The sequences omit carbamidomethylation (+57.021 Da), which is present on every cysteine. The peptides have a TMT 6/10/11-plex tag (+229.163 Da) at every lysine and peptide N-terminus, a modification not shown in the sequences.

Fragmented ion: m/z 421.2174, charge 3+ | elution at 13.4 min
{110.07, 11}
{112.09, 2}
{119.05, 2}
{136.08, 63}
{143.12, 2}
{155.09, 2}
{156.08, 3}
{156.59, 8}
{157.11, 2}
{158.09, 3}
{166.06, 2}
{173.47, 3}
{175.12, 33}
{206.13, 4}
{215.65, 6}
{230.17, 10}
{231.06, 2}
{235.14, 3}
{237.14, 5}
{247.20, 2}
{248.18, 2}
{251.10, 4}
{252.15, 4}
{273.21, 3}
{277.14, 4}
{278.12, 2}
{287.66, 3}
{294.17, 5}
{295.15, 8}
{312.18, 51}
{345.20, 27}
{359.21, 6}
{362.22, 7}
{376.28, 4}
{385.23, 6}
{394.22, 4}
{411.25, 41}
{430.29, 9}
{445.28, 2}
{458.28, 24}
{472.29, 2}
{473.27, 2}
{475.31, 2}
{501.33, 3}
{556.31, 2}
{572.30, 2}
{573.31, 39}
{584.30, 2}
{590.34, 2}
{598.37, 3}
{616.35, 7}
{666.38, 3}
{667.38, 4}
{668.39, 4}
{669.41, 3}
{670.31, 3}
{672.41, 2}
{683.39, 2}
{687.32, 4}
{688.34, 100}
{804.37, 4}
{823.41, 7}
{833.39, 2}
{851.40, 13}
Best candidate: DIDDYVHR
Probability: 0.99
Other candidates: none
Error: +0.2 ppm; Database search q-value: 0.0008; From protein: RNA helicase (CHLRE_10g427700v5, A0A2K3D9L7); Position in protein: 494-501; Organism: Chlamydomonas reinhardtii; Neutral mass: 1260.630 Da
Labelled peaks:
* 175.12 = y1 +R
* 312.18 = y2 +H
* 156.59 = y2++
* 411.25 = y3 +V
* 206.13 = y3++
* 287.66 = y4++ +Y
* 804.37 = y6 +DD
* 345.20 = b1 +D
* 458.28 = b2 +I
* 573.31 = b3 +D
* 688.34 = b4 +D
* 851.40 = b5 +Y
* 157.11 = y1-H2O
* 158.09 = y1-NH3
* 294.17 = y2-H2O
* 295.15 = y2-NH3
* 394.22 = y3-NH3
* 833.39 = b5-H2O
* 430.29 = a2
* 823.41 = a5
* 231.06 = int. DD
* 237.14 = int. VH
* 110.07 = imm(H)
* 112.09 = imm(R-NH3)
* 136.08 = imm(Y)
* 230.17 = cleaved tag

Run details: The analysed material came from Chlamydomonas reinhardtii. Digestion was done with trypsin. The fragmentation method was HCD, and the measurements were made on Orbitrap Fusion.